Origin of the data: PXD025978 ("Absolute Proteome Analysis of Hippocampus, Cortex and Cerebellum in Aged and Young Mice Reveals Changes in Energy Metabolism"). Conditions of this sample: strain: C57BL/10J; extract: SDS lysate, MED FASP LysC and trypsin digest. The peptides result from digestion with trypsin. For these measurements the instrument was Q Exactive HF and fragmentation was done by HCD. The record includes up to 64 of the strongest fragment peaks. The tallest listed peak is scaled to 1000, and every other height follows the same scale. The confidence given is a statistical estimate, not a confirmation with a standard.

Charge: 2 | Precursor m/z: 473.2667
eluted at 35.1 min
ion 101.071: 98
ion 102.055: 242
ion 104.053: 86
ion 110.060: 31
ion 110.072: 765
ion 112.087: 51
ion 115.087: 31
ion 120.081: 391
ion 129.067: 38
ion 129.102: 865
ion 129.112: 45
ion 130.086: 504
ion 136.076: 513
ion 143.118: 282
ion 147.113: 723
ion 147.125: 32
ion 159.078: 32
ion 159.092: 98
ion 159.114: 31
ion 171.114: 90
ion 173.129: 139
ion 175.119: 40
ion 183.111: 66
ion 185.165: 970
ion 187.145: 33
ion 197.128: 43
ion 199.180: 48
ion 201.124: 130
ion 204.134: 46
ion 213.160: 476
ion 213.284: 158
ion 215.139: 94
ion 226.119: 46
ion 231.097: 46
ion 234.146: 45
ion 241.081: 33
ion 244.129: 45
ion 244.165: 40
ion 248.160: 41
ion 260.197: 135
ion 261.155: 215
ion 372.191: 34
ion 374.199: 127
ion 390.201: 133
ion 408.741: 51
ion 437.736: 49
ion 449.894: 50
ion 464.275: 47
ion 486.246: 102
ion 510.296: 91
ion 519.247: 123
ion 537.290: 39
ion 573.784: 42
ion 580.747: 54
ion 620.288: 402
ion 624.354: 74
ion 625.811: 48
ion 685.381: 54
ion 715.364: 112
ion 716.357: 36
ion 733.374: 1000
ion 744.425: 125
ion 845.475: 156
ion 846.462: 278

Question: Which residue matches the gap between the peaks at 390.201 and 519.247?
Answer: For a gap of 129.046, the match is glutamate (E), with residue mass 129.043.

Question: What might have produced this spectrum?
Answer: VLLTEENK
Confidence: 99%
Lower-ranked matches: nothing close

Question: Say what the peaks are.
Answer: E immonium at 102.055; y1-H2O+ at 129.102; y1-NH3+ at 130.086; y1+ at 147.113; a2+ at 185.165; int. LT-CO at 187.145; int. LT-H2O at 197.128; b2+ at 213.160; int. LT at 215.139; int. TE at 231.097; y2-NH3+ at 244.129; y2+ at 261.155; y3-H2O+ at 372.191; y3+ at 390.201; y4+ at 519.247; y5+ at 620.288; b6+ at 685.381; y6-H2O+ at 715.364; y6-NH3+ at 716.357; y6+ at 733.374; y7+ at 846.462